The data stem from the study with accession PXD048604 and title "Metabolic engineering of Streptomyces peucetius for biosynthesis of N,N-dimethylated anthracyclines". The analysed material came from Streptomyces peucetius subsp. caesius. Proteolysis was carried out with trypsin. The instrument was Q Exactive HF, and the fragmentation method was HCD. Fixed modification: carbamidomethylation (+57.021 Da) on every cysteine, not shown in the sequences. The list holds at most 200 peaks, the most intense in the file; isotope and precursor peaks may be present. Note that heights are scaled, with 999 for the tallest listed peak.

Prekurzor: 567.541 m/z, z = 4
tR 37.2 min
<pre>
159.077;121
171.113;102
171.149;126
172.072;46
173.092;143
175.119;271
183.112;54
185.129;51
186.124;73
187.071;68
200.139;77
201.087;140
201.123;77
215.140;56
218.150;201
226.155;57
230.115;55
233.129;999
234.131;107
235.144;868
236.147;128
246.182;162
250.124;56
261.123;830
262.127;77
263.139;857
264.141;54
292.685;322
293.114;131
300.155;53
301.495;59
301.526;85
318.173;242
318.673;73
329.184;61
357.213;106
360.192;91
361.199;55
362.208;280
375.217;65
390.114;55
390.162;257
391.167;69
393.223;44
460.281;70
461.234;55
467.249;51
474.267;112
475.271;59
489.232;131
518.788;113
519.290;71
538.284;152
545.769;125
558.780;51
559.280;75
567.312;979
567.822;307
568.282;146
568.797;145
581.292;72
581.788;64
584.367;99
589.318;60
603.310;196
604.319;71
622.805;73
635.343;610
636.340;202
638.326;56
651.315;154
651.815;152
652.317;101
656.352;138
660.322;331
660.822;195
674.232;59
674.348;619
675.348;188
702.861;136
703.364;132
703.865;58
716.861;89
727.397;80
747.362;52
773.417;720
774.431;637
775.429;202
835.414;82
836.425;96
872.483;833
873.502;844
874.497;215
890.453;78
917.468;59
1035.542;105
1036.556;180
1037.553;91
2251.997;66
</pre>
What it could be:
  KAYAYAVEHGATGIAEPYEVK [almost certain, 99%]
Formula: C104H155N25O32 | Theoretical neutral mass: 2266.1270 Da | Explained intensity: 17% | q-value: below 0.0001
Interpreted peaks: b2-NH3 183.112, b2 200.139, y2 246.182, y5++ 318.173, y5++ isotope 318.673, y3-H2O 357.213, y3 375.217, y4 538.284, b10++ 545.769, b11++ 581.292, b11++ isotope 581.788, y11++ 589.318, b12-H2O++ 622.805, y5 635.343, y5 isotope 636.340, b6-NH3 651.315, b6-NH3 isotope 652.317, b13++ 660.322, b13++ isotope 660.822, b14++ 716.861, y6-NH3 747.362, y7 835.414, y17++ 917.468